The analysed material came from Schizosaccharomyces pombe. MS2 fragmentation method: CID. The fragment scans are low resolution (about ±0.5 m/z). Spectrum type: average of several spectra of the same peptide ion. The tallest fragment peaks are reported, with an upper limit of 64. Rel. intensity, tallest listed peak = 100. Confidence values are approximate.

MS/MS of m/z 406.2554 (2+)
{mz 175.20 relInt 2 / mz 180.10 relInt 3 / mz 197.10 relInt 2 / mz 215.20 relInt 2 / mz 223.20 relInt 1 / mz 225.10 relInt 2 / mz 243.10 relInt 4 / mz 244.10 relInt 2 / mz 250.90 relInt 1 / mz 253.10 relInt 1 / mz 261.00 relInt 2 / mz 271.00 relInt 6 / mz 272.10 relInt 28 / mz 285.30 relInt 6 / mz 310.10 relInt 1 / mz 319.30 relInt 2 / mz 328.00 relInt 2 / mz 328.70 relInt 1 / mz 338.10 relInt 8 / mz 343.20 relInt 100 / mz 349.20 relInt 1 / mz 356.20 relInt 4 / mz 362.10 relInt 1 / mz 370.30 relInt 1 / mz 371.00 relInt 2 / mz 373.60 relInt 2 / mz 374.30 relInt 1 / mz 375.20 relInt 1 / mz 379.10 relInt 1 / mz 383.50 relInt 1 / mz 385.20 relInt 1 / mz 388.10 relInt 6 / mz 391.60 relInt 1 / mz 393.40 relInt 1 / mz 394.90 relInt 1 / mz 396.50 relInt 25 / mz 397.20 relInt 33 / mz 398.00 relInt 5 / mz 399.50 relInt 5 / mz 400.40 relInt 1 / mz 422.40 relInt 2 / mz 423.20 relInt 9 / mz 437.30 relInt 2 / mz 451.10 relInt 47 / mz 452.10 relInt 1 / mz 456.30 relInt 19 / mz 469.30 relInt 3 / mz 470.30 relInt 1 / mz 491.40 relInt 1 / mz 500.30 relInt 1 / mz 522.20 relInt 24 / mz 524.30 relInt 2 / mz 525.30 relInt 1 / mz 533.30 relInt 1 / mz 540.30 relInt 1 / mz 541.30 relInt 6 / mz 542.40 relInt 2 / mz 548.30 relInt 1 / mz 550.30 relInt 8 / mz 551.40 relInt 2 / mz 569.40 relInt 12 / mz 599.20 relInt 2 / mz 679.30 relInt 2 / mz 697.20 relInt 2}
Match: ELLLAPR, probability 0.98
Bond coverage: 5 of 6; Source protein: Protein transport protein sec23-2 (sec232, O94672)
Peak labels: y1 +R at 175.20 | y2 +P at 272.10 | y3 +A at 343.20 | y4 +L at 456.30 | y5 +L at 569.40 | y5 2+ at 285.30 | b2 +EL at 243.10 | b3 +L at 356.20 | b4 +L at 469.30 | b3-H2O at 338.10 | b5-H2O at 522.20 | precursor-H2O 2+ at 397.20 | b4 M+1 at 470.30